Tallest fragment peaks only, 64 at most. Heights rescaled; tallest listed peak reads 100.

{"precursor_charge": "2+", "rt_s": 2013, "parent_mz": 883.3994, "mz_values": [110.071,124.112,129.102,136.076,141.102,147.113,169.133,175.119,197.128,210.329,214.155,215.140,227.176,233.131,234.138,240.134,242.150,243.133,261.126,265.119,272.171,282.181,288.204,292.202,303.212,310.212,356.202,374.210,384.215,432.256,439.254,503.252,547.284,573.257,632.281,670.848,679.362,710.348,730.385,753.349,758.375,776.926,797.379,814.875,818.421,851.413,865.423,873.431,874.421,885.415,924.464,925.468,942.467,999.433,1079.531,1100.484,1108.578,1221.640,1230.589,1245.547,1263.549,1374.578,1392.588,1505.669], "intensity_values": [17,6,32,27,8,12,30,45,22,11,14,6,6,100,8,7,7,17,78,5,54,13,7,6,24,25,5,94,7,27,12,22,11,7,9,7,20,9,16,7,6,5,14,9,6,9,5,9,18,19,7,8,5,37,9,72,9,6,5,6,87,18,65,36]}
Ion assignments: imm. Y at 136.076, y1 at 175.119, b2-CH4SO at 197.128, int. LE-CO at 215.140, int. LL at 227.176, a2 at 233.131, int. LE at 243.133, b2 at 261.126, int. YT at 265.119, y2 at 303.212, b3-CH4SO at 310.212, b3-H2O at 356.202, b3 at 374.210, y3 at 432.256, b4-CH4SO at 439.254, b4 at 503.252, y4 at 547.284, y10(2+) at 632.281, y5 at 710.348, y12(2+) at 753.349, y6 at 797.379, y8 at 999.433, y9 at 1100.484, y10-H2O at 1245.547, y10 at 1263.549, y11-H2O at 1374.578, y11 at 1392.588, y12 at 1505.669
Peptide: M[+15.9949]LLEYTDSSYDEKR
Certainty: secure, 99%
Not ruled out: none in contention
Elemental formula: C75H116N18O29S | Error: -1.9 ppm | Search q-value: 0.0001 | Taxon: Mus musculus

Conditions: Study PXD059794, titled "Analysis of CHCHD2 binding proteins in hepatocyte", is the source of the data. Material from Mus musculus was analysed. Adenoviral human CHCHD2 overexpression in primary mouse hepatocytes; lysate precleared with protein A/G agarose, immunoprecipitated with anti-CHCHD2 or rabbit IgG, eluted in SDS loading buffer at 95°C; LC-MS/MS on Q Exactive HF. Sample conditions: material: primary hepatocytes; genotype: overexpression of human CHCHD2 (adenovirus); extract: co-immunoprecipitation eluate. Proteins were subjected to digestion with trypsin. The mass spectrometer used for acquisition was Q Exactive HF.